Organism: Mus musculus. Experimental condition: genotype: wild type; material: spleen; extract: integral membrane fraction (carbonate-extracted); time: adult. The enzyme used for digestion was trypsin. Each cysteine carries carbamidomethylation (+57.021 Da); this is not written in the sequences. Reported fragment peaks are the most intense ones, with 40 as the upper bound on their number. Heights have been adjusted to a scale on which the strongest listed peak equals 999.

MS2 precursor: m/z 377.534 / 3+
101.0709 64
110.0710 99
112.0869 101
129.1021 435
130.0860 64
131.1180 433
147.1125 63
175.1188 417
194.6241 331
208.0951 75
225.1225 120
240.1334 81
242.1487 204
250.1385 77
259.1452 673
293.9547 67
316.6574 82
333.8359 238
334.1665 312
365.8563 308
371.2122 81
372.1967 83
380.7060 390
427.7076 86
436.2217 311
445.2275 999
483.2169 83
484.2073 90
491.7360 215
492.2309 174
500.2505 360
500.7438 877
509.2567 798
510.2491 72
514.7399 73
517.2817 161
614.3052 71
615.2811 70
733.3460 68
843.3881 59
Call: LQEKDEGRR
Probability correct: 99%
Modified residues: none
Bonds covered: 7 of 8
Order not fixed by the main ion series: G7-R8
Assignments: 101.0709 is Imm-Q, 112.0869 is Imm-R-NH3, 175.1188 is y1+, 194.6241 is y3++, 225.1225 is b2-NH3+, 242.1487 is b2+, 250.1385 is y4-H2O++, 259.1452 is y4++, 316.6574 is y5++, 371.2122 is y3-NH3+, 372.1967 is y6-NH3++, 380.7060 is y6++, 436.2217 is y7-H2O++, 445.2275 is y7++, 500.7438 is y8-NH3++, 509.2567 is y8++, 517.2817 is y4+, 615.2811 is y5-NH3+